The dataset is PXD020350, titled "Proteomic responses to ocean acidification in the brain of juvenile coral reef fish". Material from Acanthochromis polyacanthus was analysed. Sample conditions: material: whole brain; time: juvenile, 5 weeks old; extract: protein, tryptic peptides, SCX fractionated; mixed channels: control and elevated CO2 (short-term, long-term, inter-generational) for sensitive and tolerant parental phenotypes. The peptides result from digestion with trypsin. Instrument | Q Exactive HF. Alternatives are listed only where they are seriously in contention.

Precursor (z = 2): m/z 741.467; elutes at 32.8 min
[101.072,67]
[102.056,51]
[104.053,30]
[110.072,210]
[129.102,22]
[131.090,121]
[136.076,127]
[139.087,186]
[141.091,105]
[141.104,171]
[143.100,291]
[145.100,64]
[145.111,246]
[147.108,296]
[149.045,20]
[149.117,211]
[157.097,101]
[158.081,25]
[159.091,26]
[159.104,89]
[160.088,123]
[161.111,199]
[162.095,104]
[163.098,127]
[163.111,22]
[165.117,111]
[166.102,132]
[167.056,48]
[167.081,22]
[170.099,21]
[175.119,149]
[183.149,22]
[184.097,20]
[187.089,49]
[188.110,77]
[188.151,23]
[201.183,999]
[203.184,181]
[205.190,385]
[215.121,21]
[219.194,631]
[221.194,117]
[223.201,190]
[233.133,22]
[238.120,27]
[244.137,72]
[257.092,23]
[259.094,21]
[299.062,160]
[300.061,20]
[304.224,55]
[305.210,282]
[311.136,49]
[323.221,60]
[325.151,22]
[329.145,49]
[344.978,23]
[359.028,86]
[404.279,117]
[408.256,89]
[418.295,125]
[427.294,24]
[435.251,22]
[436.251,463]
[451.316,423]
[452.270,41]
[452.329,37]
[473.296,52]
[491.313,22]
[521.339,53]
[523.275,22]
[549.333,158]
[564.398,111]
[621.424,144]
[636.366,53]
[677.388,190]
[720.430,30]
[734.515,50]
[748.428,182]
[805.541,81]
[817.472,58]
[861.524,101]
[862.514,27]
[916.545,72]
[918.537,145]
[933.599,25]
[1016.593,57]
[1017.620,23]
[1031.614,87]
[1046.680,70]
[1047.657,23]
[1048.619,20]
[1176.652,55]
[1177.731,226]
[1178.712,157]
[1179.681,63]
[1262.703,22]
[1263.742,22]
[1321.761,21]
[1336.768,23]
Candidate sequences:
1. (+304.21)-MLQALGLK(+304.21) - very high, 99%
PTMs: an iTRAQ 8-plex tag on the N-terminus and an iTRAQ 8-plex tag on K8
Elemental formula: C53[13C]14H120N16[15N]2O16S
Calculated monoisotopic mass: 1480.9261 Da
Intensity explained: 25%
Cleavages seen: 7 of 7
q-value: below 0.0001
Source protein: Major vault protein (A0A3Q1G904)
Residues whose order the peaks leave open: none
Marked peaks:
101.07,imm(Q)
104.05,imm(M)
305.21,whole tag
408.26,a1
436.25,b1
451.32,y1
521.34,a2
549.33,b2
564.40,y2
621.42,y3
677.39,b3
720.43,a4
748.43,b4
805.54,y5
861.52,b5
918.54,b6
933.60,y6
1031.61,b7
1046.68,y7